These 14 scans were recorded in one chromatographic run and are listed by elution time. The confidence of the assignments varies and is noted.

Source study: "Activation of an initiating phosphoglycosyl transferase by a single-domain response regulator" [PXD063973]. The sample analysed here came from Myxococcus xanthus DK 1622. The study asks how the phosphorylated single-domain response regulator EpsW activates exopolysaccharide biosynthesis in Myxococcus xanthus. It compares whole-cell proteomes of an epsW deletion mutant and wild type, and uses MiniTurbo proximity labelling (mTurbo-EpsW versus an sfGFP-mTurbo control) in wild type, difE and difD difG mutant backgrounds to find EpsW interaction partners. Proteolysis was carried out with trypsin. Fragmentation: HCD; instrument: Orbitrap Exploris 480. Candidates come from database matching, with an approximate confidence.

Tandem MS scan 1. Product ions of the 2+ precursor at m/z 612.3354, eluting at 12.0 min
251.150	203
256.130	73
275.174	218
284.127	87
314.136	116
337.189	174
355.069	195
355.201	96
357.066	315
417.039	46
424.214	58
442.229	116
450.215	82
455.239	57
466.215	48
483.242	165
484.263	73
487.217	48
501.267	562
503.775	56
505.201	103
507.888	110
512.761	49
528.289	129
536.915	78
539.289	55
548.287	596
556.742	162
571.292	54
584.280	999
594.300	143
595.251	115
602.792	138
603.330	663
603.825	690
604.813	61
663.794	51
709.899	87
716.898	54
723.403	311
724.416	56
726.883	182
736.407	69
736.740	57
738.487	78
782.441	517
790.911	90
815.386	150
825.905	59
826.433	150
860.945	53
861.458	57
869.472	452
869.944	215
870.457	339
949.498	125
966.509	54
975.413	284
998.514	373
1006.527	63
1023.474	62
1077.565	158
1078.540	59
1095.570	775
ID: KPESPALPEGAK
Posterior probability: 99%
Other candidates: none close
Observed mass: 1222.656 Da
Stretches of unproven order: A6-L7, P8-E9
Assigned peaks:
- y3, 275.174
- y5, 501.267
- y8, 782.441
- y9, 869.472
- y10, 998.514
- y11, 1095.570
- y11++, 548.287
- b3, 355.201
- b4, 442.229
- b5, 539.289
- b7, 723.403
- b9, 949.498
- b10, 1006.527
- b11, 1077.565
- y11-NH3, 1078.540
- b3-H2O, 337.189
- b4-H2O, 424.214
- prec-H2O++, 603.330
- prec-NH3++, 603.825
- internal SPA, 256.130
- internal PEG, 284.127
- internal PES, 314.136

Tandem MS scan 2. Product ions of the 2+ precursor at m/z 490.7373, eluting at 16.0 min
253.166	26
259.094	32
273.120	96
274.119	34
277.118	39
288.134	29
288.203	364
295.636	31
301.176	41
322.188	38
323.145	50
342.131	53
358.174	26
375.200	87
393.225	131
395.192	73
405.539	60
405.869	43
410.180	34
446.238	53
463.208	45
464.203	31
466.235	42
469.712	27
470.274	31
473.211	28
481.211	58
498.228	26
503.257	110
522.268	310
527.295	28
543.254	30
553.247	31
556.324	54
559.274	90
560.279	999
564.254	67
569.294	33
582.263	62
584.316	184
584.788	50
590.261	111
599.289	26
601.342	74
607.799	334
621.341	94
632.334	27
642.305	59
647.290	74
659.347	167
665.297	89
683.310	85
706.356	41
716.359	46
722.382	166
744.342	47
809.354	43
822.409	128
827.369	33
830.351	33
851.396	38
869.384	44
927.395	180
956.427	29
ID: EETVEAFR
Posterior probability: 85%
Other candidates: none close
Observed mass: 979.460 Da
Stretches of unproven order: F7-R8
Assigned peaks:
- y2, 322.188
- y3, 393.225
- y4, 522.268
- y5, 621.341
- y6, 722.382
- b2, 259.094
- b3-H2O, 342.131

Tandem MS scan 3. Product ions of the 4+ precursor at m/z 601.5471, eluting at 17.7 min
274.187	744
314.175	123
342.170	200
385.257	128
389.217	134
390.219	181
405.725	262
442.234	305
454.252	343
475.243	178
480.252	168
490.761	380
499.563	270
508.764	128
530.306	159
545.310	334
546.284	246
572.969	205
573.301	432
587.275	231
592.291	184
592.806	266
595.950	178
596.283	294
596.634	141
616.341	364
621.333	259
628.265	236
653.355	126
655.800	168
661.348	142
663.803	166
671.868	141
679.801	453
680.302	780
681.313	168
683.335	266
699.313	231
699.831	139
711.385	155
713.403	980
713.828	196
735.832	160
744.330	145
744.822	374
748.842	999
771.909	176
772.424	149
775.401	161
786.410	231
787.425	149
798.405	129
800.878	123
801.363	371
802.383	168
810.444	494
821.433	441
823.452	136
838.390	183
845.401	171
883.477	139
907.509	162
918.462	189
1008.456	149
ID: VSSESEFSGHAHVAAPPPAGVDVR
Posterior probability: 90%
Other candidates: none close
Observed mass: 2402.159 Da
Stretches of unproven order: V1-H12, V13-A15, G20-V21, V23-R24
Assigned peaks:
- y2, 274.187
- y3, 389.217
- y5, 545.310
- y6, 616.341
- y7, 713.403
- y8, 810.444
- y8++, 405.725
- y9, 907.509
- y9++, 454.252
- b12++, 628.265
- b15++, 748.842
- b15+++, 499.563

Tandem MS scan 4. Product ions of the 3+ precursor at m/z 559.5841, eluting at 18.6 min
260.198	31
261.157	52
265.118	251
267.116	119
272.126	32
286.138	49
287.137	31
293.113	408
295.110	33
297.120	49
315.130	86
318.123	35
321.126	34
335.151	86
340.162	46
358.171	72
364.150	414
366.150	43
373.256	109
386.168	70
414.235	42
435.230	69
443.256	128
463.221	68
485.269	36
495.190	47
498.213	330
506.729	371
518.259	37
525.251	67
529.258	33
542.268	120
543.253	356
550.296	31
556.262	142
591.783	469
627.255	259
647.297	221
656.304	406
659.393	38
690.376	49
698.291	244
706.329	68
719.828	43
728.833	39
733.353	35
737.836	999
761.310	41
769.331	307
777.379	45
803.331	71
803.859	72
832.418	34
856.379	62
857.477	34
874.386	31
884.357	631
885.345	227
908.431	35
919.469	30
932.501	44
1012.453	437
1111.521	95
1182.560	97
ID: AMYEAVKDAAEYC[Carbamidomethyl]R
Posterior probability: 99%
Other candidates: none close
Observed mass: 1675.730 Da
Stretches of unproven order: A1-M2, C13-R14
Assigned peaks:
- y2, 335.151
- y3, 498.213
- y4, 627.255
- y5, 698.291
- y6, 769.331
- y7, 884.357
- y8, 1012.453
- y8++, 506.729
- y9, 1111.521
- y9++, 556.262
- y10, 1182.560
- y10++, 591.783
- y11++, 656.304
- y12++, 737.836
- b3, 366.150
- b4, 495.190
- y2-NH3, 318.123
- y12-H2O++, 728.833
- internal YE-CO, 265.118
- internal MY-CO, 267.116
- internal AAE, 272.126
- internal YE, 293.113
- internal MY, 295.110
- internal YEA, 364.150
- internal AVKD, 414.235
- internal YEAV, 463.221

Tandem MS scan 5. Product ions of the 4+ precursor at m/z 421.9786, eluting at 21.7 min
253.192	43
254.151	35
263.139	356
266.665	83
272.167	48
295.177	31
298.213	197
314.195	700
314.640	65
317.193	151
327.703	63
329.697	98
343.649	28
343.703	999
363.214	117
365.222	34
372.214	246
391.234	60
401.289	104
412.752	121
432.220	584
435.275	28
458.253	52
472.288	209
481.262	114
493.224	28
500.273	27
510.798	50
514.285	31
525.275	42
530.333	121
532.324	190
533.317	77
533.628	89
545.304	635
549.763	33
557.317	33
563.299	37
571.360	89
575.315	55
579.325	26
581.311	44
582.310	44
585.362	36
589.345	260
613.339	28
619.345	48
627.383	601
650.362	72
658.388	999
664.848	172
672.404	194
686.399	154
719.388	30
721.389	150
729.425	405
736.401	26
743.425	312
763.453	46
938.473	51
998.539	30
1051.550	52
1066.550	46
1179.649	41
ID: SGVLSDKHLEEVKPF
Posterior probability: 85%
Other candidates: none close
Observed mass: 1683.885 Da
Stretches of unproven order: S1-G2, S5-K7, H8-E10, E11-V12, P14-F15
Assigned peaks:
- y2, 263.139
- y3, 391.234
- y5, 619.345
- y8, 998.539
- y11++, 664.848
- y12++, 721.389
- y12+++, 481.262
- y13+++, 514.285
- b10, 1066.550

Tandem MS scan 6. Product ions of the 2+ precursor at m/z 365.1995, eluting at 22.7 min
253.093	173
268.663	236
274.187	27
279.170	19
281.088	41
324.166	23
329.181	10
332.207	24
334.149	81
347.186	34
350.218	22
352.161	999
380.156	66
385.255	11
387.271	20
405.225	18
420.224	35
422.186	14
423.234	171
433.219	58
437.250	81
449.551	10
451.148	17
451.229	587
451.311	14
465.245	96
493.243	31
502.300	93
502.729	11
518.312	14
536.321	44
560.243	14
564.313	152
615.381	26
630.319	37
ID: no confident match
Observed mass: 728.384 Da

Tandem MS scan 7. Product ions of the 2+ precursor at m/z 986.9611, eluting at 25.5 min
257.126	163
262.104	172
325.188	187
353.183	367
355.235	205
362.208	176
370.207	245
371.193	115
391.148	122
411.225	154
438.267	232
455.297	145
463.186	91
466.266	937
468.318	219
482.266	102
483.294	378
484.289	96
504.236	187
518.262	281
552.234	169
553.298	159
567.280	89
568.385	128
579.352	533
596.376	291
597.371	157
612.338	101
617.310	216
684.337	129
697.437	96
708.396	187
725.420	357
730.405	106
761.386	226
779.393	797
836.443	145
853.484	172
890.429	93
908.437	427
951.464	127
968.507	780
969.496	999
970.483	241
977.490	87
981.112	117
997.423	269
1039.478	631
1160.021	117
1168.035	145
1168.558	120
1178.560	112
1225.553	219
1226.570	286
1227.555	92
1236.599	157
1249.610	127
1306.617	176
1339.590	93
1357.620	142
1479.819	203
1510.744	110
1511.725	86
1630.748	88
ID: VATAC[Carbamidomethyl]LMTKPGGFSPDYSA
Posterior probability: 75%
Other candidates: none close
Observed mass: 1971.908 Da
Assigned peaks:
- y5, 552.234
- y10, 997.423
- y12, 1226.570
- y13, 1357.620
- y15, 1630.748
- y13-H2O, 1339.590
- b4-H2O, 325.188
- b17-NH3++, 890.429

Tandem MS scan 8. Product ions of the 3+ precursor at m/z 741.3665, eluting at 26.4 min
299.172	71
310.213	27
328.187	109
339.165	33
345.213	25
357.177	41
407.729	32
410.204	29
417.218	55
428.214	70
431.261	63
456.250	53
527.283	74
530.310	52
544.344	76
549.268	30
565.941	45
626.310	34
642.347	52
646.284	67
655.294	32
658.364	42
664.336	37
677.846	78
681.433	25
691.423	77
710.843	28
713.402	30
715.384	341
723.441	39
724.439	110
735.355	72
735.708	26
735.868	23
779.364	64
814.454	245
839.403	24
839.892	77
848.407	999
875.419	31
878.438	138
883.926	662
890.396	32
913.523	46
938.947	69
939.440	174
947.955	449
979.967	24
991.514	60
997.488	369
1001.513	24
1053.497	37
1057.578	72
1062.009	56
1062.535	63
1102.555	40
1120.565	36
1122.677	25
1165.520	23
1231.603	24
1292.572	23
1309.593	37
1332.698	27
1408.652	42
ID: VEVQAPEDFQGSVVGQLNQR with a sodium ion in place of a proton (+21.982 Da); the site is not settled
Posterior probability: 90%
Other candidates: none close
Observed mass: 2221.078 Da
Assigned peaks:
- y3, 417.218
- y4, 530.310
- y5, 658.364
- y6, 715.384
- y7, 814.454
- y7++, 407.729
- y8, 913.523
- y10, 1057.578
- y12, 1332.698
- y13++, 735.355
- y15++, 848.407
- y16++, 883.926
- y17++, 947.955
- y18++, 997.488
- y19++, 1062.009
- b3, 328.187
- b4, 456.250
- b5, 527.283
- b8, 890.396
- b10, 1165.520
- b13, 1408.652
- y15-H2O++, 839.403
- y15-NH3++, 839.892
- y16-NH3++, 875.419
- y17-H2O++, 938.947
- y17-NH3++, 939.440
- y19-NH3++, 1053.497
- internal VQA, 299.172
- internal EVQ-H2O, 339.165
- internal EVQ, 357.177
- internal EVQA, 428.214

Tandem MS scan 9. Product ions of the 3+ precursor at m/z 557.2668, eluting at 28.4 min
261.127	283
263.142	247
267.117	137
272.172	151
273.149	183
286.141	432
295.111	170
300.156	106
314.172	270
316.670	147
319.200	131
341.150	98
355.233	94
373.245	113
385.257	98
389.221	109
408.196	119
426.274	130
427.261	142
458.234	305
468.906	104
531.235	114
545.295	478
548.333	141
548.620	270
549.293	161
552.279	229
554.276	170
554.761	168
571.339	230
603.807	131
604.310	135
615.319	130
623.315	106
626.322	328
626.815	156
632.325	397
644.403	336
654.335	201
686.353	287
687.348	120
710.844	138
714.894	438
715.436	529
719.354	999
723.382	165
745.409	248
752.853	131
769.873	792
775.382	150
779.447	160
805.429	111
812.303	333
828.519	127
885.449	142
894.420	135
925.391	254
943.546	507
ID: MTWDNAALLSPETAK, carrying a sodium ion in place of a proton (+21.982 Da) at an undetermined site
Posterior probability: 90%
Other candidates: none close
Observed mass: 1668.779 Da
Assigned peaks:
- y3, 319.200
- y5, 545.295
- y5++, 273.149
- y6, 632.325
- y6++, 316.670
- y7, 745.409
- y12++, 626.322
- y13++, 719.354
- y14++, 769.873
- b7, 812.303
- b8, 925.391
- y11-NH3++, 549.293
- y13-NH3++, 710.844

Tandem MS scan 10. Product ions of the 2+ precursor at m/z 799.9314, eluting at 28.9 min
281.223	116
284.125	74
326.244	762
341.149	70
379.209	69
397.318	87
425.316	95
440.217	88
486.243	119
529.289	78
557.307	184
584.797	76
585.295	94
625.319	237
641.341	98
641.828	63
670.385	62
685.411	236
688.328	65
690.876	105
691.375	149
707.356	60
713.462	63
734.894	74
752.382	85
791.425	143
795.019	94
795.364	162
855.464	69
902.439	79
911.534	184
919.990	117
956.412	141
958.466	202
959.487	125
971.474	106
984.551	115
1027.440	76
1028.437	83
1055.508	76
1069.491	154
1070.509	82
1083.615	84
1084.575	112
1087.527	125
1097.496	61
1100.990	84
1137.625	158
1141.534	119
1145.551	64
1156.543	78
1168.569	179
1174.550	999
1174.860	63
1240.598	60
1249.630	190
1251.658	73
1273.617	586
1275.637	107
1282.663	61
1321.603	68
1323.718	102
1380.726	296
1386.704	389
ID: VLLVSENRPEWGIS
Posterior probability: 99%
Other candidates: none close
Observed mass: 1597.848 Da
Stretches of unproven order: V1-L2, N7-R8, P9-E10, I13-S14
Assigned peaks:
- y6, 688.328
- y8, 958.466
- y9, 1087.527
- y10, 1174.550
- y11, 1273.617
- y12, 1386.704
- b3, 326.244
- b4, 425.316
- b8, 911.534
- b10, 1137.625
- b11, 1323.718
- b12, 1380.726
- b12++, 690.876
- y9-H2O, 1069.491
- y9-NH3, 1070.509
- y10-H2O, 1156.543
- a4, 397.318
- prec-NH3++, 791.425
- b12++ isotope, 691.375

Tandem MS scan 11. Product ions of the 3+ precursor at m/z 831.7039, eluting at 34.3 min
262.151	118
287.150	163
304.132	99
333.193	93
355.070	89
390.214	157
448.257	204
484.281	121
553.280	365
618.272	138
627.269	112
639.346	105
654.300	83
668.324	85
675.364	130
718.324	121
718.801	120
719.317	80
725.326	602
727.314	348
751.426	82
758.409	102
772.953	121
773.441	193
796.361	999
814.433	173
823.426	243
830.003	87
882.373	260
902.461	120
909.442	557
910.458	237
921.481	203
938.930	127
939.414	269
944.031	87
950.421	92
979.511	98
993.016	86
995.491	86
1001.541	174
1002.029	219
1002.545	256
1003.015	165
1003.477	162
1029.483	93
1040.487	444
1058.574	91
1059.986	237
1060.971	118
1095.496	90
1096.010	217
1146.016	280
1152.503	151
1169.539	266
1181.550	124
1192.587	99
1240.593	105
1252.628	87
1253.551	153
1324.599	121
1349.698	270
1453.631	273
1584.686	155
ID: MATANQLVDADTAEMIAGDYGWK, carrying a sodium ion in place of a proton (+21.982 Da) at an undetermined site
Posterior probability: 90%
Other candidates: none close
Observed mass: 2492.090 Da
Assigned peaks:
- y2, 333.193
- y3, 390.214
- y4, 553.280
- y6, 725.326
- y7, 796.361
- y8, 909.442
- y9, 1040.487
- y10, 1169.539
- y16++, 882.373
- y17++, 938.930
- y19++, 1059.986
- y20++, 1095.496
- y21++, 1146.016
- y22++, 1181.550
- b3, 304.132
- b11, 1152.503
- b12, 1253.551
- b13, 1324.599
- b14, 1453.631
- b15, 1584.686

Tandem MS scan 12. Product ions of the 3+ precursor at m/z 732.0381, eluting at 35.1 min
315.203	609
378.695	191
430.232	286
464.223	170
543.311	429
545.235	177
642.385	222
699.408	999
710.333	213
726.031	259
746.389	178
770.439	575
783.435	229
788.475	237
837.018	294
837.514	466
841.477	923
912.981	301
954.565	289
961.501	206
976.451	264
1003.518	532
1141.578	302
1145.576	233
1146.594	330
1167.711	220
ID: GFNAATGTYEDLLAAGVIDPAK
Posterior probability: 90%
Other candidates: none close
Observed mass: 2193.092 Da
Stretches of unproven order: G1-L12, P20-K22
Assigned peaks:
- y3, 315.203
- y4, 430.232
- y5, 543.311
- y6, 642.385
- y7, 699.408
- y8, 770.439
- y9, 841.477
- y10, 954.565
- b6-NH3, 545.235
- prec-H2O+++, 726.031

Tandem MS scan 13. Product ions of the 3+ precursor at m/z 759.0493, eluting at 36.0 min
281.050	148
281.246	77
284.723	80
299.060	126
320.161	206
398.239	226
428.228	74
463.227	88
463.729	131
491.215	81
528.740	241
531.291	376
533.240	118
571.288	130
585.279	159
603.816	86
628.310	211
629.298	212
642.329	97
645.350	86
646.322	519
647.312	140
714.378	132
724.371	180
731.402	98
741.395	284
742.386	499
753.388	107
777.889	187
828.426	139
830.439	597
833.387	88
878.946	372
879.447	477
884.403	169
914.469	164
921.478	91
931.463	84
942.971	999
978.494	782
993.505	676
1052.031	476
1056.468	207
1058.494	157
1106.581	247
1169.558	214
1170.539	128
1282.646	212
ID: unassigned
Observed mass: 2274.126 Da

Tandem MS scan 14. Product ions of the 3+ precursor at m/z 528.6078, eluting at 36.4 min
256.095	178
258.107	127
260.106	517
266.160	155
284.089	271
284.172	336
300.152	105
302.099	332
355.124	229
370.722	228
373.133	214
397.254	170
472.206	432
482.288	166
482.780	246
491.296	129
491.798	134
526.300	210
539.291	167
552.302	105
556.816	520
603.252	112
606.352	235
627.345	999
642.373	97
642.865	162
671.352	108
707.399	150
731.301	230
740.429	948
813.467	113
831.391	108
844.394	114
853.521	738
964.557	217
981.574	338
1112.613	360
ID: N[Deamidated]GEAVMQLLTELHK
Posterior probability: 98%
Other candidates: none close
Observed mass: 1582.802 Da
Stretches of unproven order: N1-E3, H13-K14
Assigned peaks:
- y2, 284.172
- y3, 397.254
- y4, 526.300
- y5, 627.345
- y6, 740.429
- y6++, 370.722
- y7, 853.521
- y8, 981.574
- y8++, 491.296
- y9, 1112.613
- y9++, 556.816
- y10++, 606.352
- b3, 302.099
- b4, 373.133
- b5, 472.206
- b6, 603.252
- b7, 731.301
- b8, 844.394
- y2-H2O, 266.160
- y8-NH3, 964.557
- y8-H2O++, 482.288
- y8-NH3++, 482.780
- b3-H2O, 284.089
- b4-H2O, 355.124
- internal GEA, 258.107
- internal MQ, 260.106
- y8++ isotope, 491.798